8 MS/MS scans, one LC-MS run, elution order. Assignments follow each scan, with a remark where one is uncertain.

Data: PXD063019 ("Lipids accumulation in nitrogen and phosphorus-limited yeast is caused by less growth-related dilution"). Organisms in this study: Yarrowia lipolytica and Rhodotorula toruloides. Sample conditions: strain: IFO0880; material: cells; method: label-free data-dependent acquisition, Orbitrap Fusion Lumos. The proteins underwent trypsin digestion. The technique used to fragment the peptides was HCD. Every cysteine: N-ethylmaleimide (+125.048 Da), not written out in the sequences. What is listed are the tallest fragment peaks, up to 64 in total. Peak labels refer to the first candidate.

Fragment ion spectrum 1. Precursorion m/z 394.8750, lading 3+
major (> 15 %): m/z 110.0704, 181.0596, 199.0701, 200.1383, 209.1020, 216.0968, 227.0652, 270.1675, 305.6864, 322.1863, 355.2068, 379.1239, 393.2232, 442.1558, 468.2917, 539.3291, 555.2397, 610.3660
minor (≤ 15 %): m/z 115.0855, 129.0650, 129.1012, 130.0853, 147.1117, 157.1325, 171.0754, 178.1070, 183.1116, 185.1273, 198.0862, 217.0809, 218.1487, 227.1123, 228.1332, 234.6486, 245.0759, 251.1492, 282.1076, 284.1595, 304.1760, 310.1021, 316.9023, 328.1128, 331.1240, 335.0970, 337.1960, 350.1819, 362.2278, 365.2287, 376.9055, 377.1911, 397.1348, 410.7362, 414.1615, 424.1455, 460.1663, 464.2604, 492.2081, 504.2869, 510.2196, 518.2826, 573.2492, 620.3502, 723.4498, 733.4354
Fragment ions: 147.11 y1 | 218.15 y2 | 355.21 y3 | 178.11 y3++ | 468.29 y4 | 234.65 y4++ | 539.33 y5 | 270.17 y5++ | 610.37 y6 | 305.69 y6++ | 723.45 y7 | 362.23 y7++ | 245.08 b2 | 460.17 b4 | 573.25 b5 | 129.10 y1-H2O | 130.09 y1-NH3 | 200.14 y2-H2O | 337.20 y3-H2O | 410.74 y8-NH3++ | 518.28 y10-H2O++ | 227.07 b2-H2O | 328.11 b3-H2O | 442.16 b4-H2O | 555.24 b5-H2O | 217.08 a2 | 157.13 LA-CO internal | 185.13 LA internal | 198.09 TN-H2O internal | 209.10 HA internal | 216.10 TN internal | 228.13 NL internal | 251.15 IH internal | 322.19 AIH internal | 331.12 DTN internal | 393.22 AAIH internal | 110.07 imm(H)
Candidates, best first:
1. EDTNLAAIHAK (0.99)
Intensity explained: 75% | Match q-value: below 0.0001 | Peptide ends: one end was not made by the enzyme

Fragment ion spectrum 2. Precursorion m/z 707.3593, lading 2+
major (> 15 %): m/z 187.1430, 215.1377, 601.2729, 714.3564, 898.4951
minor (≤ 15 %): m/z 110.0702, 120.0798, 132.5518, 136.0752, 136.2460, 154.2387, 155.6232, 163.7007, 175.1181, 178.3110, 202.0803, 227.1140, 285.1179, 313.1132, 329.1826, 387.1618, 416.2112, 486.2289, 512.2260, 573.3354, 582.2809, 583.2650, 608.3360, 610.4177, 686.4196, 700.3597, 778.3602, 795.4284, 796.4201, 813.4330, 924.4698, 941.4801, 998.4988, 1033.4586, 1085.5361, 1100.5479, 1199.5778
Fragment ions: 227.11 y2 | 601.27 y6 | 714.36 y7 | 941.48 y9 | 998.50 y10 | 1085.54 y11 | 1199.58 y12 | 215.14 b2 | 329.18 b3 | 416.21 b4 | 700.36 b7 | 813.43 b8 | 924.47 y9-NH3 | 795.43 b8-H2O | 796.42 b8-NH3 | 187.14 a2 | 202.08 NS internal | 387.16 NSGQ internal | 512.23 PGYGH internal | 110.07 imm(H) | 136.08 imm(Y)
Candidates, best first:
1. TLNSGQVIPGYGHA (0.99)
Intensity explained: 69% | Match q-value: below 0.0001 | Peptide ends: one end was not made by the enzyme

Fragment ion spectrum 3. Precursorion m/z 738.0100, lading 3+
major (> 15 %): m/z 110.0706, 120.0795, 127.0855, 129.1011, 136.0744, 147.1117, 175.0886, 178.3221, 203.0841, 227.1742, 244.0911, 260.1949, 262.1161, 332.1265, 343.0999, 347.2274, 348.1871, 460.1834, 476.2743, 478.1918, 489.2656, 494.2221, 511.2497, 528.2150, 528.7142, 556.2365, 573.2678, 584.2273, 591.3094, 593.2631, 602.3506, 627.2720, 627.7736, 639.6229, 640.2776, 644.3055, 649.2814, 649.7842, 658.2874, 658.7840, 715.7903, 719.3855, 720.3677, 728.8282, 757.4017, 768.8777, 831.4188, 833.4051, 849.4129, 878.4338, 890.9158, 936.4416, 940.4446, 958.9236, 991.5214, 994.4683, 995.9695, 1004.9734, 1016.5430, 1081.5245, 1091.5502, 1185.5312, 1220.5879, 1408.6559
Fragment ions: 147.11 y1 | 489.27 y5 | 602.35 y6 | 831.42 y8 | 994.47 y9 | 1081.52 y10 | 1408.66 y13 | 768.88 y14++ | 833.41 y15++ | 890.92 y16++ | 940.44 y17++ | 1004.97 y18++ | 203.08 b2 | 332.13 b3 | 129.10 y1-H2O | 995.97 y18-H2O++ | 528.22 b5-H2O | 175.09 a2 | 136.07 imm(Y)
Candidates, best first:
1. AMEVDEKPTESYNDIGGLDK selected as M+1 (0.99)
Intensity explained: 37% | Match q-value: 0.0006

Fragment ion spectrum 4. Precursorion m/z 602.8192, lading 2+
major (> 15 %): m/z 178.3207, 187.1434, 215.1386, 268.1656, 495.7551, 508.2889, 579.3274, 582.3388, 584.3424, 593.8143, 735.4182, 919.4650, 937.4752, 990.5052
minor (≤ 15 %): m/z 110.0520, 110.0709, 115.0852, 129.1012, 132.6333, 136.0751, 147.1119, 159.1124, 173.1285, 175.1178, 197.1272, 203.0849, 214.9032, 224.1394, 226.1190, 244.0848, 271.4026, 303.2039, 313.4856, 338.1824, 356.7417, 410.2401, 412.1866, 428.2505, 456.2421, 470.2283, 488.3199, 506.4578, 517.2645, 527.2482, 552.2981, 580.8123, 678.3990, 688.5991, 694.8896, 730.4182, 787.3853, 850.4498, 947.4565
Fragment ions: 175.12 y1 | 338.18 y2 | 508.29 y4 | 579.33 y5 | 678.40 y6 | 735.42 y7 | 850.45 y8 | 919.47 y9 | 990.51 y10 | 495.76 y10++ | 552.30 y11++ | 215.14 b2 | 470.23 b5 | 527.25 b6 | 197.13 b2-H2O | 268.17 b3-H2O | 187.14 a2 | 593.81 precursor-H2O++ | 136.08 imm(Y)
Candidates, best first:
1. TLAS[Dehydrated]DGVAGLYR (0.65)

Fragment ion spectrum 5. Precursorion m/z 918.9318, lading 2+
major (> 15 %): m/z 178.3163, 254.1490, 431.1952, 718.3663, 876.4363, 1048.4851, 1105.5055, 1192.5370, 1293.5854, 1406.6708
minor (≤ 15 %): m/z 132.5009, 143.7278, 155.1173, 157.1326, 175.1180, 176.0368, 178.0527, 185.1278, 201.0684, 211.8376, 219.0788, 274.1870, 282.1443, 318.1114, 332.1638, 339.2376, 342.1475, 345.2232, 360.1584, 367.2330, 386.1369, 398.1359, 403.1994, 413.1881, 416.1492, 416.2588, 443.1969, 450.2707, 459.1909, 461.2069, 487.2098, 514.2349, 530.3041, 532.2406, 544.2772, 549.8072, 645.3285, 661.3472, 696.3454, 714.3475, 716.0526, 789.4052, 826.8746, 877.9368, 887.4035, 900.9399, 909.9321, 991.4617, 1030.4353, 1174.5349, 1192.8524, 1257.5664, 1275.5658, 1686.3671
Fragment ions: 175.12 y1 | 274.19 y2 | 345.22 y3 | 416.26 y4 | 530.30 y5 | 185.13 b2 | 413.19 b3 | 714.35 b6 | 1030.44 b10 | 696.35 b6-H2O | 157.13 a2
Candidates, best first:
1. LACLTSGGDSAGM[Oxidation]NAAVR selected as M+2 (0.70)

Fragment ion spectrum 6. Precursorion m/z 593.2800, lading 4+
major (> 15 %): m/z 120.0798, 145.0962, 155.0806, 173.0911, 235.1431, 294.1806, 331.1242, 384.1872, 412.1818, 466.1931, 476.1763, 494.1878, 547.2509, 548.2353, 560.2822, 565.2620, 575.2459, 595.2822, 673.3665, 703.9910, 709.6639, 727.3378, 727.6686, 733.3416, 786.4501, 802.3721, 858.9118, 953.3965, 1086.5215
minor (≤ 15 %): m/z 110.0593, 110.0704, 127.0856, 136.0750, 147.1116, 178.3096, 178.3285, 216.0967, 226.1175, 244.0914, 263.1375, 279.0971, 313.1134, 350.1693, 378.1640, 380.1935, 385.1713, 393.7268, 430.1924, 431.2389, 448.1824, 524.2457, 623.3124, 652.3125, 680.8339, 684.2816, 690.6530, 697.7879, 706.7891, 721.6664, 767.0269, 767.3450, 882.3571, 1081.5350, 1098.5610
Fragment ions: 147.11 y1 | 294.18 y2 | 431.24 y3 | 560.28 y4 | 673.37 y5 | 786.45 y6 | 393.73 y6++ | 1098.56 y9 | 623.31 y10++ | 680.83 y11++ | 802.37 y14++ | 858.91 y15++ | 652.31 y17+++ | 690.65 y18+++ | 709.66 y19+++ | 733.34 y20+++ | 767.03 y21+++ | 173.09 b2 | 384.19 b8++ | 1081.54 y9-NH3 | 155.08 b2-H2O | 226.12 b3-H2O | 145.10 a2 | 244.09 AGD internal | 313.11 DNT[Dehydrated] internal | 380.19 LEH internal | 110.07 imm(H) | 120.08 imm(F)
Candidates, best first:
1. ATAGDTHLGGEDFDNT[Dehydrated]LLEHFK (0.50)
2. ATAGDTHLGGEDFD[Dehydrated]NTLLEHFK (0.35)

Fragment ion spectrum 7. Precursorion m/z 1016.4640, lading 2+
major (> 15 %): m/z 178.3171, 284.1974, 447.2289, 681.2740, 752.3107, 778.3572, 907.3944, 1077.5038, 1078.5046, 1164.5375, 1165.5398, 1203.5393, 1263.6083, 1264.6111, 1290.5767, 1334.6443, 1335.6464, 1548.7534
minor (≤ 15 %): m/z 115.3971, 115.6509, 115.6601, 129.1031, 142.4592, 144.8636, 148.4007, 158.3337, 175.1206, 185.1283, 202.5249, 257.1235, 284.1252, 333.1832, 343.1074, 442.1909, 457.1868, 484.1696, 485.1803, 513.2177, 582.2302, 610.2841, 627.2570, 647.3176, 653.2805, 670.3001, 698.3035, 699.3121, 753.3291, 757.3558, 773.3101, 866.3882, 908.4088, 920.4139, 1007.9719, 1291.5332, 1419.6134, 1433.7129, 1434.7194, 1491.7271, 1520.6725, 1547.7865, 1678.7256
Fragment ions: 175.12 y1 | 333.18 y3 | 447.23 y4 | 647.32 y6 | 778.36 y7 | 907.39 y8 | 1077.50 y10 | 1164.54 y11 | 1263.61 y12 | 1334.64 y13 | 1433.71 y14 | 1547.79 y16 | 257.12 b3 | 485.18 b4 | 698.30 b7 | 681.27 b7-NH3 | 752.31 b8-NH3 | 457.19 a4 | 670.30 a7 | 1007.97 precursor-NH3++ | 343.11 CGG internal | 1165.54 y11 iso1 | 1434.72 y14 iso1
Candidates, best first:
1. AANCGGVAVSGLEMAQ[Deamidated]NSAR (0.90)
2. AANCGGVAVSGLEMAQN[Deamidated]SAR (0.10)
Intensity explained: 45% | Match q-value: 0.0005

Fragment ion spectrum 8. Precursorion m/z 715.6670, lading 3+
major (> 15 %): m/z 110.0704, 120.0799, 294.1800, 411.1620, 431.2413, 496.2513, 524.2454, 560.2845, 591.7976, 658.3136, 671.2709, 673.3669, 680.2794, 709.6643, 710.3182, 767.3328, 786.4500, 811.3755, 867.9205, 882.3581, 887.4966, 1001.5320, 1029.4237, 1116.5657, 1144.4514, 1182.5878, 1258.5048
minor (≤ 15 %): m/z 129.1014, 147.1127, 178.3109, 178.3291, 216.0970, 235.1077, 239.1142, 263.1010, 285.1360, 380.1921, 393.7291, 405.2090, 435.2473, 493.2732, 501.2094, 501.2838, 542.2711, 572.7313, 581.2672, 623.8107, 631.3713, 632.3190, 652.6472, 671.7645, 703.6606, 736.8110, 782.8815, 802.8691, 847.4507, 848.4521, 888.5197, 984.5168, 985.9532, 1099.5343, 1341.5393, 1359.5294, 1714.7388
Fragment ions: 147.11 y1 | 294.18 y2 | 431.24 y3 | 560.28 y4 | 673.37 y5 | 786.45 y6 | 393.73 y6++ | 887.50 y7 | 1001.53 y8 | 1116.57 y9 | 632.32 y10++ | 811.38 y14++ | 867.92 y15++ | 658.31 y17+++ | 411.16 b4 | 524.25 b5 | 581.27 b6 | 767.33 b8 | 882.36 b9 | 1029.42 b10 | 1144.45 b11 | 572.73 b11++ | 1258.50 b12 | 1359.53 b13 | 680.28 b13++ | 736.81 b14++ | 1714.74 b16 | 129.10 y1-H2O | 542.27 y4-H2O | 435.25 y7-H2O++ | 984.52 y8-NH3 | 1099.53 y9-NH3 | 623.81 y10-NH3++ | 802.87 y14-NH3++ | 1341.54 b13-H2O | 671.27 b13-H2O++ | 671.76 b13-NH3++ | 496.25 a5 | 709.66 precursor-H2O+++ | 216.10 NT internal | 235.11 DF-CO internal | 239.11 TH internal | 263.10 DF internal | 285.14 HF internal | 380.19 LEH internal | 493.27 LLEH internal | 110.07 imm(H) | 120.08 imm(F)
Candidates, best first:
1. GDTHLGGEDFDNTLLEHFK (0.99)
Intensity explained: 83% | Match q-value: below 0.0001 | Peptide ends: one end was not made by the enzyme